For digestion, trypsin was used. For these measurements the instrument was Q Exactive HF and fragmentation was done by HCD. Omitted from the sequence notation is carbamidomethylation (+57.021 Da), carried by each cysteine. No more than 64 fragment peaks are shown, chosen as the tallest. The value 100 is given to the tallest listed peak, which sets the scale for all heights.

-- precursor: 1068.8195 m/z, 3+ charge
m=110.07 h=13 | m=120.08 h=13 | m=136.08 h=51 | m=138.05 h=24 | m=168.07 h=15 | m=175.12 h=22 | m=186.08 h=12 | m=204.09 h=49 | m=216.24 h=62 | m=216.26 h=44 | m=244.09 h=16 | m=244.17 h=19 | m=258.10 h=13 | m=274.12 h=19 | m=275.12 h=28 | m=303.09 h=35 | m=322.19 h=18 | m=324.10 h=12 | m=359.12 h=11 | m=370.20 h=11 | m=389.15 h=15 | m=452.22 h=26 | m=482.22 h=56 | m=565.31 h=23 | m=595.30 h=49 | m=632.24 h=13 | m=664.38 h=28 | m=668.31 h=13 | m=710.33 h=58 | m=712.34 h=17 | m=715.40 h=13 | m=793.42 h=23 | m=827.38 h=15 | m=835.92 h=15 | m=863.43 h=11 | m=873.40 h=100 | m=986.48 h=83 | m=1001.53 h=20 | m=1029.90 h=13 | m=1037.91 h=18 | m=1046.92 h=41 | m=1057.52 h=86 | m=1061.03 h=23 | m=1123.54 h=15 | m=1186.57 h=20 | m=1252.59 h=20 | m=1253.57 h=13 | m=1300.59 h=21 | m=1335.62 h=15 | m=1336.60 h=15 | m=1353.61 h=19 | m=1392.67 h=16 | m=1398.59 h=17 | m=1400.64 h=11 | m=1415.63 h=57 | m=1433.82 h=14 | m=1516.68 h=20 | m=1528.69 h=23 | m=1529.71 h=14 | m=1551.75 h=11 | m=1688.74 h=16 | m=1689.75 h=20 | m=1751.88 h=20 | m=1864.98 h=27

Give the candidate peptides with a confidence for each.
SVHQLVENTDETYCIDNEALYDICFR
Reliability: 0.99

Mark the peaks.
110.07 (Imm-H) | 120.08 (Imm-F) | 136.08 (Imm-Y) | 175.12 (y1) | 244.09 (internal EN) | 274.12 (internal CI) | 322.19 (y2) | 324.10 (internal YC) | 359.12 (internal DNE) | 389.15 (internal CID) | 452.22 (b4) | 482.22 (y3) | 565.31 (b5) | 595.30 (y4) | 664.38 (b6) | 668.31 (b12-H2O^2) | 710.33 (y5) | 793.42 (b7) | 873.40 (y6) | 986.48 (y7) | 1057.52 (y8) | 1123.54 (b10) | 1186.57 (y9) | 1252.59 (b11) | 1300.59 (y10) | 1335.62 (b12-H2O) | 1336.60 (b12-NH3) | 1353.61 (b12) | 1398.59 (y11-NH3) | 1415.63 (y11) | 1516.68 (b13) | 1688.74 (y13) | 1689.75 (y13+i)

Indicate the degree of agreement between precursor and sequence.
From the calculated m/z, 1068.8131, an error of +6.0 ppm follows.